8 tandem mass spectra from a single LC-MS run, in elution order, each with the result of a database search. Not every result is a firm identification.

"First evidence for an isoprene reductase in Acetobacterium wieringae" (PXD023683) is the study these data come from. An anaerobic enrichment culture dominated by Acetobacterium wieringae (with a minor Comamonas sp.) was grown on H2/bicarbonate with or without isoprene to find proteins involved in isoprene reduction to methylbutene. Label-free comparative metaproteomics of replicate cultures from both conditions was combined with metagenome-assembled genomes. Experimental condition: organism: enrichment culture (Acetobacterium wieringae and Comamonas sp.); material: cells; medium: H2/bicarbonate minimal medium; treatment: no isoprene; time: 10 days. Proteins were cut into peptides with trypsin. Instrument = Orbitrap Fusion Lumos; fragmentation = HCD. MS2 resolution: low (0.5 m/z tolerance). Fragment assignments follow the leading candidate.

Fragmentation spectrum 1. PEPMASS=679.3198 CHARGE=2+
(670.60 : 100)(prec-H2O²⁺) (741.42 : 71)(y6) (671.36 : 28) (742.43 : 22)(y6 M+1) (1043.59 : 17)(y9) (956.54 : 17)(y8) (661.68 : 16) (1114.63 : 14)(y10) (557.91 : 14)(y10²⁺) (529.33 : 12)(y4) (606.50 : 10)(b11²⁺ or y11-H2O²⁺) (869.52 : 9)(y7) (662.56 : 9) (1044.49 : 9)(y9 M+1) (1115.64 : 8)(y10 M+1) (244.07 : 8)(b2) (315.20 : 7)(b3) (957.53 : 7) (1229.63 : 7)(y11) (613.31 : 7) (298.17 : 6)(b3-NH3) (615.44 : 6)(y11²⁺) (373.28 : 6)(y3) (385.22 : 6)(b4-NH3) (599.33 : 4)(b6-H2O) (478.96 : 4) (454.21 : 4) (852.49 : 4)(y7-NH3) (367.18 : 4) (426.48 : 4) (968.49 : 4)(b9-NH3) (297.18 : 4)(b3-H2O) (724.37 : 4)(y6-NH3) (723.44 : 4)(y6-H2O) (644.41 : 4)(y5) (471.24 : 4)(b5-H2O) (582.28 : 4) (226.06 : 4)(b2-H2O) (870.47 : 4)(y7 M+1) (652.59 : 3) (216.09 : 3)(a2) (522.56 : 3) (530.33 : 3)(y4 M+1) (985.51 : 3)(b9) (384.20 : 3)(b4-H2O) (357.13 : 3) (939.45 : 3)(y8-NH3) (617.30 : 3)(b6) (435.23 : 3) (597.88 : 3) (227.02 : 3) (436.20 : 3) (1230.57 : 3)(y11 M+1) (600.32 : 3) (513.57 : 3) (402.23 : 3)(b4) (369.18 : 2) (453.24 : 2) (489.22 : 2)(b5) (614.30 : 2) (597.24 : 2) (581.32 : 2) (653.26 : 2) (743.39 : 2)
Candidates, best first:
#1 QN[+0.9840]ASSQPDRPEK	confident, 98%
Error: -1.4 ppm
Bond coverage: 9 of 11
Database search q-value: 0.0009

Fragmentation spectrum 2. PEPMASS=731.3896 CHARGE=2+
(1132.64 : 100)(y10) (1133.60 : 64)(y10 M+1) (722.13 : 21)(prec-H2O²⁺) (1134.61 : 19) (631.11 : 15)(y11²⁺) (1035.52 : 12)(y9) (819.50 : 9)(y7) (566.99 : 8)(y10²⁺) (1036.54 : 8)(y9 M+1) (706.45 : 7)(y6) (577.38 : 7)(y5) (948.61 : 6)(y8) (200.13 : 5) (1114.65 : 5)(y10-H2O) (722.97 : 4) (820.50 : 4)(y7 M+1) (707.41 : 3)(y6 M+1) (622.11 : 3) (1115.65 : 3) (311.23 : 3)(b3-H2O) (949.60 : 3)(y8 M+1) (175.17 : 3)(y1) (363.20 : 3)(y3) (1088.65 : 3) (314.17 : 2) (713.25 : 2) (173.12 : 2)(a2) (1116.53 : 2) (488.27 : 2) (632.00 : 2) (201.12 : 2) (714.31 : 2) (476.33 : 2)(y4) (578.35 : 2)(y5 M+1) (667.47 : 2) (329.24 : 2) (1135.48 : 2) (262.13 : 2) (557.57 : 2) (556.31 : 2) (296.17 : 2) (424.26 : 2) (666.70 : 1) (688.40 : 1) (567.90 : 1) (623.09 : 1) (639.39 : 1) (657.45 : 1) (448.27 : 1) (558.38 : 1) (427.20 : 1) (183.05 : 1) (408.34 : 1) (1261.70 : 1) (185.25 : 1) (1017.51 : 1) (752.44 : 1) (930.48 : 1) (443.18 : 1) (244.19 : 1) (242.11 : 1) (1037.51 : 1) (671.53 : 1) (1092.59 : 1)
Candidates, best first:
#1 EAKPSELETLTSR at M+1	fairly confident, 90%
Bond coverage: 10 of 12
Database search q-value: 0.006

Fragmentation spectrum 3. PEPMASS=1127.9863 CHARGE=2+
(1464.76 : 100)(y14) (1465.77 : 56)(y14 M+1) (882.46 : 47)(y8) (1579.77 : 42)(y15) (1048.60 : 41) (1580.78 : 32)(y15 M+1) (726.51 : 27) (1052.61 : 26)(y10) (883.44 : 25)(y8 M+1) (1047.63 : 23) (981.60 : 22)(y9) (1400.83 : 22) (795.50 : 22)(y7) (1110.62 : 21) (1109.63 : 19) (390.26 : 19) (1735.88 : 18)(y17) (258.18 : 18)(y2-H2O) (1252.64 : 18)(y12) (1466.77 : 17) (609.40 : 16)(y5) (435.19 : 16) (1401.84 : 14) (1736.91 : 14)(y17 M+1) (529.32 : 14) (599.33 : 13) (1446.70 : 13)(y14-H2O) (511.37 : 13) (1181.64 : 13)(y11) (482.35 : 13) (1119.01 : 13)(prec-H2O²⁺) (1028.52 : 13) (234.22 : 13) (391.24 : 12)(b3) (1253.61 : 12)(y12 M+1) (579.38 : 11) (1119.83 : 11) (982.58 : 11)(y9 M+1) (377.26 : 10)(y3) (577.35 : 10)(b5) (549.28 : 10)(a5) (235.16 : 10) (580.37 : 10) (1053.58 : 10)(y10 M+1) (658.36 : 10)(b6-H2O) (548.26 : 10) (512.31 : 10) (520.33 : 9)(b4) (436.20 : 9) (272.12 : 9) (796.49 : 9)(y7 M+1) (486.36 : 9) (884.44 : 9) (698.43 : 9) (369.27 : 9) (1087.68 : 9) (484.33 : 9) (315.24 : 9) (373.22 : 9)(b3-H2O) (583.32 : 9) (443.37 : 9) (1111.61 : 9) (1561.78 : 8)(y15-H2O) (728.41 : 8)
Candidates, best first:
#1 N[+0.9840]FQEGVDPDAEAVSGETMTEK	fairly confident, 90%
#2 NFQ[+0.9840]EGVDPDAEAVSGETMTEK	doubtful, 10%
Error: -0.1 ppm
Bond coverage: 13 of 20

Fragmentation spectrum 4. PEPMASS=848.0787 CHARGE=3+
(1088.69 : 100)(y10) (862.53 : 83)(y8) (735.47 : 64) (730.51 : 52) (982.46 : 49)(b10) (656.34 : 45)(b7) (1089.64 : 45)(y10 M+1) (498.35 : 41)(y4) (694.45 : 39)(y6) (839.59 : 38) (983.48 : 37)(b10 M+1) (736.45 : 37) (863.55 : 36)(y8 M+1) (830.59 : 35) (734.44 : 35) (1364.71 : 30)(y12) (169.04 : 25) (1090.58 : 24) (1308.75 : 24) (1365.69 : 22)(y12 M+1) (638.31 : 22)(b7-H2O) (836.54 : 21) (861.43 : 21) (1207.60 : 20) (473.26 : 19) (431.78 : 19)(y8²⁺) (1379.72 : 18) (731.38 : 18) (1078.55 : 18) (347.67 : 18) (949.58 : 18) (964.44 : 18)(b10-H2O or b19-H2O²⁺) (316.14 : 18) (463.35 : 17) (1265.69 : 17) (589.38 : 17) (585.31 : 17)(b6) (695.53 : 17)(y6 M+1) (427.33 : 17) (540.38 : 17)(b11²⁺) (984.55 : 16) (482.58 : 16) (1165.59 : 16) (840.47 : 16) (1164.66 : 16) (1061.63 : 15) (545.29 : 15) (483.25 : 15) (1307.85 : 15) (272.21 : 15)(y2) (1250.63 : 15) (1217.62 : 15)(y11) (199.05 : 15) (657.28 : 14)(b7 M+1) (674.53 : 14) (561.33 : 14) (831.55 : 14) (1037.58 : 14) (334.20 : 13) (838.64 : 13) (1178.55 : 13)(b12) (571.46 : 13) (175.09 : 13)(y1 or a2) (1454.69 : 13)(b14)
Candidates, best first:
#1 N[+0.9840]SGSHTAPTQPVFEPEPAPVPEPR	fairly confident, 85%
#2 another sequence or form	doubtful, 15%
Error: +0.3 ppm
Bond coverage: 11 of 23
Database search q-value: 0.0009

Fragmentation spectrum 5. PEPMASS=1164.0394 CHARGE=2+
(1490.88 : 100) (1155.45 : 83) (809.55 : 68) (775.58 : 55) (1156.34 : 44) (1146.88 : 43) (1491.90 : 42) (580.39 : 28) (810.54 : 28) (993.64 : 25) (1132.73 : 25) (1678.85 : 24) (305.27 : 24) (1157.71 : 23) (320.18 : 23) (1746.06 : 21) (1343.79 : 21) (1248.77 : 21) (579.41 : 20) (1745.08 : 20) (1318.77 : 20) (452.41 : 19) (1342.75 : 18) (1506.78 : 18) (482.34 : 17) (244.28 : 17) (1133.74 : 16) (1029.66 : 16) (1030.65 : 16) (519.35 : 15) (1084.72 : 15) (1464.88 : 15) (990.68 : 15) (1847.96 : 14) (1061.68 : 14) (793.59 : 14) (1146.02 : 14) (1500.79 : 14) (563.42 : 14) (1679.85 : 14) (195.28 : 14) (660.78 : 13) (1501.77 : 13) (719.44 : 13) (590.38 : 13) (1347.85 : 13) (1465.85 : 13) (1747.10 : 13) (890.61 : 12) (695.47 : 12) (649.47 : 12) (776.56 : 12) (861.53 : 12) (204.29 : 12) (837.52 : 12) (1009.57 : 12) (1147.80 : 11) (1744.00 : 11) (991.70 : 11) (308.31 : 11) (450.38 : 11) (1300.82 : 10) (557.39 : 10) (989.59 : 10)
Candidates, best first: none found

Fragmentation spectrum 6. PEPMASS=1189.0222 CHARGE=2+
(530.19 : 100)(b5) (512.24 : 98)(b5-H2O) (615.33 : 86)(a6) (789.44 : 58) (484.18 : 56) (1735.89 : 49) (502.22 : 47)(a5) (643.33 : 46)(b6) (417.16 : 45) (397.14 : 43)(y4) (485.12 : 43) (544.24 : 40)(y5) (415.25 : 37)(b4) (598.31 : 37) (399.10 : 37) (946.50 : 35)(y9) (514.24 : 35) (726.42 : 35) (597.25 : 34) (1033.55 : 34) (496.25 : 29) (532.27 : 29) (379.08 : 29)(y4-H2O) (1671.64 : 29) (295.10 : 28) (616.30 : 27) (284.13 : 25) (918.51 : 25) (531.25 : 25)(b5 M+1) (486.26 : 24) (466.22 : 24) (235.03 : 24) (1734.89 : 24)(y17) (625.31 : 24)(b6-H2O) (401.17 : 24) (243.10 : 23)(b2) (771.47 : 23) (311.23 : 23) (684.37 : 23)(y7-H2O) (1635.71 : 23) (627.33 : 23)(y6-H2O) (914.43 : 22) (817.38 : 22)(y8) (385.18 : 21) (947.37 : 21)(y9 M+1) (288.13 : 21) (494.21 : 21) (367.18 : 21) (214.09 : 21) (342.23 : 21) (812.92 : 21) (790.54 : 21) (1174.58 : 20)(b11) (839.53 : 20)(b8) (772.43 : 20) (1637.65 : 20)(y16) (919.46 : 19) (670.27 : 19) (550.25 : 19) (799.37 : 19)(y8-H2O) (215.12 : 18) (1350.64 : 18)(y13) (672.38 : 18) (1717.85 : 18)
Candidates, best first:
#1 LEGDDIPVSTFTGVEDGTFM[+15.9949]SGS	confident, 99%
Error: -0.7 ppm
Bond coverage: 12 of 22
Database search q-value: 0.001

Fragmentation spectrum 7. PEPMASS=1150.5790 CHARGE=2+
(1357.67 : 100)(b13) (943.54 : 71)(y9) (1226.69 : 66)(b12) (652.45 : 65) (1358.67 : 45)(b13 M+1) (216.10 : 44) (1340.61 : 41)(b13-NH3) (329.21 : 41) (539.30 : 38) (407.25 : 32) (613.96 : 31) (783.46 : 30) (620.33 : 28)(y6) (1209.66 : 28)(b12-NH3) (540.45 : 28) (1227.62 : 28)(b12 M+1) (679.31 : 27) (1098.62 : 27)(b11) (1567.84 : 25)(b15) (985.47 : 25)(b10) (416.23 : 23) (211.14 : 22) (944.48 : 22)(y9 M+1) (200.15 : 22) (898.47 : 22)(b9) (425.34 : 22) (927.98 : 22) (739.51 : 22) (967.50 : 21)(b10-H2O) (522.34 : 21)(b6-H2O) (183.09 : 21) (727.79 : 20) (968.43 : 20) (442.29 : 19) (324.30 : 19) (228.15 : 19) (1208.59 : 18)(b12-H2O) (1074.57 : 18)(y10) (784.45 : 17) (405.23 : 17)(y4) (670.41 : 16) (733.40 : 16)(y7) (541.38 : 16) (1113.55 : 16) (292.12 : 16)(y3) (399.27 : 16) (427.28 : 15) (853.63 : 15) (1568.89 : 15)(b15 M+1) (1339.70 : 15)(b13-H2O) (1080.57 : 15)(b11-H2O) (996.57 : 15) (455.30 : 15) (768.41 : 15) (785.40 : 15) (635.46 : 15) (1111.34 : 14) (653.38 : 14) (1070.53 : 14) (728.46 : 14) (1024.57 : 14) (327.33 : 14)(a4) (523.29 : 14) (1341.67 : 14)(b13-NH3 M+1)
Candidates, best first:
#1 LAGLGQNDESLQMPIITNISGE	fairly confident, 90%
Error: +3.0 ppm
Bond coverage: 9 of 21
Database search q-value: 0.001

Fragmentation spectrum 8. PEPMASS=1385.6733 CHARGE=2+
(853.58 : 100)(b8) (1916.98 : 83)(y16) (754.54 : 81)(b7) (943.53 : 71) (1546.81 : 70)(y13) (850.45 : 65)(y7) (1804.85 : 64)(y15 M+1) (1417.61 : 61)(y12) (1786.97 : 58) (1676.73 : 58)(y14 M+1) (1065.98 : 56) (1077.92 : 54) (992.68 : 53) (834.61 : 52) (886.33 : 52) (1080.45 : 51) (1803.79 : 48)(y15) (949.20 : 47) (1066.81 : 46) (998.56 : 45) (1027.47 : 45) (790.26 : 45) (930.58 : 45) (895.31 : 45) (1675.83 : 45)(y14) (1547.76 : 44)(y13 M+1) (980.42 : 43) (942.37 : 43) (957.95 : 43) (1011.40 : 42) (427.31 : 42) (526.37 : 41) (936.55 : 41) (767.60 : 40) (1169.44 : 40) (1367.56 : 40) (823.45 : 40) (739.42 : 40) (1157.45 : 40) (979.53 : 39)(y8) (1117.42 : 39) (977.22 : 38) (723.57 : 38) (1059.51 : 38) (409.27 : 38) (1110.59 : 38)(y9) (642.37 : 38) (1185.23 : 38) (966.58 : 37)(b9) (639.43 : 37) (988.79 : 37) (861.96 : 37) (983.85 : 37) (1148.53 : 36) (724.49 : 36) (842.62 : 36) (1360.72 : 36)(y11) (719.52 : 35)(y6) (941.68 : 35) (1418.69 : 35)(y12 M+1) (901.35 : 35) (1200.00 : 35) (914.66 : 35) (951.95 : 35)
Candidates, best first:
#1 VIDPVTEVIQEEGSYMEMETTQIK at M+1	fairly confident, 90%
Bond coverage: 11 of 23
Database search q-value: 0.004